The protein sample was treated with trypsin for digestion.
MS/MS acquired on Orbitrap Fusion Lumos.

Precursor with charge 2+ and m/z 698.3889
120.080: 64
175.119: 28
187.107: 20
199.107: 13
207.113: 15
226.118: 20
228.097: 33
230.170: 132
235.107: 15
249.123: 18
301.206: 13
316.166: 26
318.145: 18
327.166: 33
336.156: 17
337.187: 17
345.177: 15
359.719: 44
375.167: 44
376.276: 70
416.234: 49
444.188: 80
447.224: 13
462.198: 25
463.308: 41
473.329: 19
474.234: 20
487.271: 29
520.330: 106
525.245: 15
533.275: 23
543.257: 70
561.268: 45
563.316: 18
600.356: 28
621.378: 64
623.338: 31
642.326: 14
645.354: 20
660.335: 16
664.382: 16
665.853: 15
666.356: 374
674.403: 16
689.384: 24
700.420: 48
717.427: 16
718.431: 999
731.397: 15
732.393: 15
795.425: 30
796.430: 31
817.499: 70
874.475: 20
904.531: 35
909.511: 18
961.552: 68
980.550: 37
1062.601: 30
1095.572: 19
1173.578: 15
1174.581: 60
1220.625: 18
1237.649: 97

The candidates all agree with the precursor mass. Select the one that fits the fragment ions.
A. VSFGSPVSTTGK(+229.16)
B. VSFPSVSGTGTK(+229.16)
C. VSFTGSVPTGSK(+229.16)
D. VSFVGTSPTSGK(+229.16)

Answer: C
Matching b and y ions: 3 for A, 3 for B, 10 for C and 6 for D.

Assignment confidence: confident
Fragment assignments: 120.080 = imm(F), 187.107 = b2, 199.107 = PT internal, 207.113 = SF-CO internal, 230.170 = tag ion, 235.107 = SF internal, 249.123 = FT internal, 316.166 = b3-H2O, 318.145 = SFT-H2O internal, 336.156 = SFT internal, 345.177 = TGSV internal, 376.276 = y1, 463.308 = y2, 474.234 = b5-H2O, 520.330 = y3, 561.268 = b6-H2O, 621.378 = y4, 660.335 = b7-H2O, 689.384 = parent-H2O++, 700.420 = y5-H2O, 718.431 = y5, 817.499 = y6, 904.531 = y7, 961.552 = y8, 1062.601 = y9